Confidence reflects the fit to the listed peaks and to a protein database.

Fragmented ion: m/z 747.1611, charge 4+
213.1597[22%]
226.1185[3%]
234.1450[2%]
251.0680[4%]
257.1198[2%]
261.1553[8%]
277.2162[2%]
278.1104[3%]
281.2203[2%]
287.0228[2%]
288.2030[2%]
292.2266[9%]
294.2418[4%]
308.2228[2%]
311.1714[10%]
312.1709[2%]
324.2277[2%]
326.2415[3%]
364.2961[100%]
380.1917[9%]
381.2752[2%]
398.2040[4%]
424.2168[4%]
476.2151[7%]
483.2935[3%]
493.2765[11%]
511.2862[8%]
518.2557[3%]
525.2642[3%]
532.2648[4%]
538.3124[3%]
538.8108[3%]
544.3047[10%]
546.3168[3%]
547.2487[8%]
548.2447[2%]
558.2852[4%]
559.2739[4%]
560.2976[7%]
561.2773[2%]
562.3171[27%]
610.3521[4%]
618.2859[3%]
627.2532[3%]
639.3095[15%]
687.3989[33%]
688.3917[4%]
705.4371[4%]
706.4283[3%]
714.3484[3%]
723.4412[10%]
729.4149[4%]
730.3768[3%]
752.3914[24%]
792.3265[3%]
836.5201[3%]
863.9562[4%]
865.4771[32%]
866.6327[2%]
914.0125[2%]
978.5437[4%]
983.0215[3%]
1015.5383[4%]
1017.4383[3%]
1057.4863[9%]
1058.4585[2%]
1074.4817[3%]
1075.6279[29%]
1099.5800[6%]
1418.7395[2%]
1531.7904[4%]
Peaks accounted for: 261.1553 y2 | 424.2168 y3 | 525.2642 y4 | 639.3095 y5 | 752.3914 y6 | 865.4771 y7 | 978.5437 y8 | 1075.6279 y9 | 538.3124 y9^2 | 1418.7395 y12 | 1531.7904 y13 | 213.1597 b2 | 326.2415 b3 | 723.4412 b7 | 836.5201 b8 | 705.4371 b7-H2O | 311.1714 internal PVN | 324.2277 internal LIP | 398.2040 internal PVNS | 476.2151 internal PTYN | 511.2862 internal PVNSI | 547.2487 internal PTYNA | 618.2859 internal PTYNAA | 538.8108 y9^2+i
Ranked matches: {"VLIPVNSIPTYNAALDNNPLLLNTYNK selected as M+1": "high"}
Modifications: none | Bond coverage: 14 of 26 | Source protein: Zinc fingers and homeoboxes protein 1 (ZHX1, Q9UKY1) | Residues: 279-305 | Neutral mass: 2984.615 Da (M+1 peak)

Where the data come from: Organism: Homo sapiens. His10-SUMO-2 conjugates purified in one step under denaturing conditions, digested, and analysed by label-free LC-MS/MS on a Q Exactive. Experimental condition: strain: U2OS; treatment: hydroxyurea; time: 2 h; extract: His10-SUMO-2 conjugate purification (denaturing). Proteins were cut into peptides with trypsin. MS/MS fragmentation: HCD.